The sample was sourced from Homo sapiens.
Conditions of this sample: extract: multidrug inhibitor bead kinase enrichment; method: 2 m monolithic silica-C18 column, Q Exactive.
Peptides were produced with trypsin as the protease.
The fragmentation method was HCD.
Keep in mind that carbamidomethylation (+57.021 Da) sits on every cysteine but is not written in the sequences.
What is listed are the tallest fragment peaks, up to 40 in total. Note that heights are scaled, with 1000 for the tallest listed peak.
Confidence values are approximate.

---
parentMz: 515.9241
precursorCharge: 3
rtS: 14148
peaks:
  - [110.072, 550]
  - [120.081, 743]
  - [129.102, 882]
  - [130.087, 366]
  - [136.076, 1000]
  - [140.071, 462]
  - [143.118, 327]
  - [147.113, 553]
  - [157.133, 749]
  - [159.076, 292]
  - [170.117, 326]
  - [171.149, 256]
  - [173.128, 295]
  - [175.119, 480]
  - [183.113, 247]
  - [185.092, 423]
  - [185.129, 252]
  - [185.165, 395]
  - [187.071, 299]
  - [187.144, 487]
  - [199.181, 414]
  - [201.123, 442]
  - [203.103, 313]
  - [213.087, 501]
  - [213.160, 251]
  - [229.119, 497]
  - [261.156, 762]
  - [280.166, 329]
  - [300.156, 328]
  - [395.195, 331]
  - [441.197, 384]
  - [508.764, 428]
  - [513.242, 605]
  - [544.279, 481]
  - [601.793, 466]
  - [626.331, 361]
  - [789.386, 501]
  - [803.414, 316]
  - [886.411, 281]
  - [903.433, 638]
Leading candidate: Q(deam)TLDALNYLHDNK
Estimated confidence: 0.99
Runners-up: -
Mods: deamidation on Q1
Cleavages seen: 9 of 12
Protein match: STE20-like serine/threonine-protein kinase (SLK, Q9H2G2)
Protein positions: 138-150
Species: Homo sapiens
What each peak is: 136.08 imm Y, 129.10 y1-H2O, 261.16 y2, 157.13 internal AL-CO, 903.43 y7, 513.24 y4, 147.11 y1, 110.07 imm H, 213.09 b2-H2O, 789.39 y6, 229.12 internal LD, 544.28 y9^2+, 601.79 y10^2+, 201.12 internal LD-CO, 508.76 y8^2+, 441.20 b4-H2O, 130.09 y1-NH3, 626.33 y5, 395.20 y6^2+, 300.16 internal LDA, 203.10 a2, 187.07 internal DA, 159.08 internal DA-CO, 886.41 y7-NH3, 185.13 internal AL